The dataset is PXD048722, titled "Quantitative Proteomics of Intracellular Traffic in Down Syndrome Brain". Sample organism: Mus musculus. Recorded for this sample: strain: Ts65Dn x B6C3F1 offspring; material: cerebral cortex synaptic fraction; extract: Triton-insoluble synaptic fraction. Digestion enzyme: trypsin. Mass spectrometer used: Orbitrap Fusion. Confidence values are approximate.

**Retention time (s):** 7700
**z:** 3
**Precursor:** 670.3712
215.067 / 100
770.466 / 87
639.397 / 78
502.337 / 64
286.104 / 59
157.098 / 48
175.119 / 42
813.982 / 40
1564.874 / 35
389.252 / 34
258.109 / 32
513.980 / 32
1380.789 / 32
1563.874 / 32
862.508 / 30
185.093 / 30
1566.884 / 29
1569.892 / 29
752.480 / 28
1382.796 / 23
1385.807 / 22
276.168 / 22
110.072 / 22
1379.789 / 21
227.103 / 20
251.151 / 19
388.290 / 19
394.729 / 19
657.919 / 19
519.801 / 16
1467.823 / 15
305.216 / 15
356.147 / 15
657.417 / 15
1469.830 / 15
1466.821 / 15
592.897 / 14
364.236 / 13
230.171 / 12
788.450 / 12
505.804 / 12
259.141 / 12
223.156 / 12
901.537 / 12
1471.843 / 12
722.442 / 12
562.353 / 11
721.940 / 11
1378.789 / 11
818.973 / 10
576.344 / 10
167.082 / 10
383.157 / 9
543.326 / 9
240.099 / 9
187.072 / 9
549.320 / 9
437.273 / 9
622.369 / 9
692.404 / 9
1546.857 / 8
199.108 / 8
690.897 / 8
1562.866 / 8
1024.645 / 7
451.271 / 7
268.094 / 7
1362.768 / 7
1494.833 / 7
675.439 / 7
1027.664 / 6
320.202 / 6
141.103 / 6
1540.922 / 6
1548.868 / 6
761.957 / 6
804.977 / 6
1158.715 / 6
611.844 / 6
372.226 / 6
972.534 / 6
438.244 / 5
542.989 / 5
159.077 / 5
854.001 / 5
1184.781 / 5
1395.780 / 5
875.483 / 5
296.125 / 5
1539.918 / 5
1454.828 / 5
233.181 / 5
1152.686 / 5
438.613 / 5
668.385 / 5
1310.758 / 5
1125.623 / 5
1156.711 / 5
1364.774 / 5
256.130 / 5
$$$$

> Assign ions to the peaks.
{"y1 +R": 175.119, "y2 +T": 276.168, "y3 +I": 389.252, "y4 +L": 502.337, "y5 +H": 639.397, "y5++": 320.202, "y6 +L": 752.480, "y7 +K(+304.21)": 1184.781, "y7++": 592.897, "y8++ +E": 657.417, "y9++ +E": 721.940, "y10 +P": 1539.918, "y10++": 770.466, "y11++ +S": 813.982, "y12++ +P": 862.508, "b2 +(+42.01)-GD": 215.067, "b3 +A": 286.104, "b4 +P": 383.157, "y2-NH3": 259.141, "y3-NH3": 372.226, "y5-NH3": 622.369, "y10-NH3++": 761.957, "y11-H2O++": 804.977, "y12-NH3++": 854.001, "b3-H2O": 268.094, "a2": 187.072, "a3": 258.109, "int. PS-CO": 157.098, "int. PS-H2O": 167.082, "int. PS": 185.093, "int. PE-CO": 199.108, "int. LH-CO": 223.156, "int. PE": 227.103, "int. LH": 251.151, "int. APS": 256.130, "int. PEE": 356.147, "int. LHL": 364.236, "int. EK(+304.21)": 562.353, "int. EK(+304.21)L": 675.439, "int. PEEK(+304.21)": 788.450, "int. PEEK(+304.21)L": 901.537, "int. PSPEEK(+304.21)": 972.534, "imm H": 110.072, "cleaved tag": 305.216, "y8++ M+1": 657.919, "y9++ M+1": 722.442, "y10 M+1": 1540.922}

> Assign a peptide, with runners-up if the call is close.
(+42.01)-GDAPSPEEK(+304.21)LHLITR - 99%

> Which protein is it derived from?
Tyrosine--tRNA ligase, cytoplasmic (Yars1, Q91WQ3), residues 2 to 16.

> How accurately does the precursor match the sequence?
The computed m/z is 670.3711; the error is therefore +0.2 ppm.

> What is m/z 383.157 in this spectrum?
The identity of the m/z 383.157 peak is b4: the first 4 residues (GDAP), charge 1+.